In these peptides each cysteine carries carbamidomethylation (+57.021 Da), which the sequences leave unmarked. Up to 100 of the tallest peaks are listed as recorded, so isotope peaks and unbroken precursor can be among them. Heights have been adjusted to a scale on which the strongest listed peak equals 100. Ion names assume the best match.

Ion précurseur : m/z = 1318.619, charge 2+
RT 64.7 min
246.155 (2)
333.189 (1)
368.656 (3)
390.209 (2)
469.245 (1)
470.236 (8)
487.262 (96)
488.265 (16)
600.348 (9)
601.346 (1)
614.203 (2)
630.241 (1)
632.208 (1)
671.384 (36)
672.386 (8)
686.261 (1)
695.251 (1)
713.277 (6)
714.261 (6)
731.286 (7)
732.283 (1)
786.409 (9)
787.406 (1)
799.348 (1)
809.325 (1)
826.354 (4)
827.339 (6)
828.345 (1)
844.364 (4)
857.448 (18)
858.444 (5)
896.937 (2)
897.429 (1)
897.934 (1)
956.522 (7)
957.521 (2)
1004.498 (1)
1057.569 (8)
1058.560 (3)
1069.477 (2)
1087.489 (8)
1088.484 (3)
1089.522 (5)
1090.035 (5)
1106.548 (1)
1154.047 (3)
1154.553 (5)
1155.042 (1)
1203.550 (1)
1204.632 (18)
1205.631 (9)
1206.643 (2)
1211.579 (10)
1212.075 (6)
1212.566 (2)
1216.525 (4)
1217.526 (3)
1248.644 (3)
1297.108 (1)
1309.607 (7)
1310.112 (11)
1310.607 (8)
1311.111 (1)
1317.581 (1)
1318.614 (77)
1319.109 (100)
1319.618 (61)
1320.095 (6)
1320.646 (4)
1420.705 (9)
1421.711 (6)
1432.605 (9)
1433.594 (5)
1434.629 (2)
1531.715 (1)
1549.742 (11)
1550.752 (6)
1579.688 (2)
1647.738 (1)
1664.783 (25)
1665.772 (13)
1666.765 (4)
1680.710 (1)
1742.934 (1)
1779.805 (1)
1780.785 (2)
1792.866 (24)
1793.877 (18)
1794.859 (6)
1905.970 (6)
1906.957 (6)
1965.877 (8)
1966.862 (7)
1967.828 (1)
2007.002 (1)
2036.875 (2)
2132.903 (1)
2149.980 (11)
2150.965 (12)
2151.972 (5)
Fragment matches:
246.155 → y2
333.189 → y3
390.209 → y4
487.262 → y5
600.348 → y6
671.384 → y7
786.409 → y8
857.448 → y9
956.522 → y10
1057.569 → y11
1204.632 → y12
1420.705 → y14
1549.742 → y15
1664.783 → y16
1792.866 → y17
896.937 → y17(2+)
1905.970 → y18
2007.002 → y19
1089.522 → y21(2+)
1154.047 → y22(2+)
1211.579 → y23(2+)
630.241 → b6
731.286 → b7
844.364 → b8
1087.489 → b10
1216.525 → b11
1432.605 → b13
1579.688 → b14
1680.710 → b15
1779.805 → b16
1965.877 → b18
2036.875 → b19
2149.980 → b20
469.245 → y5-18
470.236 → y5-17
1531.715 → y15-18
1647.738 → y16-17
713.277 → b7-18
714.261 → b7-17
826.354 → b8-18
827.339 → b8-17
1069.477 → b10-18
1309.607 → precursor-18(2+)
1318.614 → precursor(2+)
488.265 → y5 iso1
601.346 → y6 iso1
672.386 → y7 iso1
732.283 → b7 iso1
787.406 → y8 iso1
828.345 → b8-17 iso1
858.444 → y9 iso1
957.521 → y10 iso1
1088.484 → b10 iso1
1154.553 → y22(2+) iso1
1205.631 → y12 iso1
1206.643 → y12 iso2
1212.075 → y23(2+) iso1
1217.526 → b11 iso1
1310.112 → precursor-18(2+) iso1
1310.607 → precursor-18(2+) iso2
1311.111 → precursor-18(2+) iso3
1319.109 → precursor(2+) iso1
1319.618 → precursor(2+) iso2
1421.711 → y14 iso1
1550.752 → y15 iso1
1665.772 → y16 iso1
1666.765 → y16 iso2
1793.877 → y17 iso1
2150.965 → b20 iso1
2151.972 → b20 iso2
Matches: {"VDDEGNTIKDETDFTVADAIPGSAR": "99%"}
PTMs: none
Formula: C110H174N30O45
Monoisotopic mass: 2635.2249 Da
Explained intensity: 91%
Backbone bonds with an ion: 20 of 24
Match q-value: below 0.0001
Precursor neutral mass: 2635.223 Da

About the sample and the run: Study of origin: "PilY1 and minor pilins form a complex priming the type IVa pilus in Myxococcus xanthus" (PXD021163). The sample was taken from Myxococcus xanthus DK 1622. Conditions of this sample: strain: DK1622 derivative. Digestion was done with trypsin. Acquisition was done on Q Exactive.